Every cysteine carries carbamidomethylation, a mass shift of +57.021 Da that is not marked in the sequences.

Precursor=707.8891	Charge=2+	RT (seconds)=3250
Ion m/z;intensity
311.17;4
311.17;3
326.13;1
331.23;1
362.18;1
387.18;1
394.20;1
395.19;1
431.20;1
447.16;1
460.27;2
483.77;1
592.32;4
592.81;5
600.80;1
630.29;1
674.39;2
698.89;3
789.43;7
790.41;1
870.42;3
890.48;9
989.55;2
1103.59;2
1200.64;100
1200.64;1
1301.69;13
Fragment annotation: 331.23 -> y3, 460.27 -> y4, 789.43 -> y7, 890.48 -> y8, 989.55 -> y9, 1103.59 -> y10, 1200.64 -> y11, 1301.69 -> y12, 592.32 -> y11-NH3(2+), 698.89 -> p-H2O(2+), 592.81 -> y11-NH3(2+) M+1
Likeliest peptide: LTPNVTDITEIAK, confident
Modified residues: none
Cleavages seen: 8 of 12
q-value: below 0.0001
Observed mass: 1413.764 Da
Order not fixed by the main ion series: D7-T9, I11-K13

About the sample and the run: Enzyme: trypsin.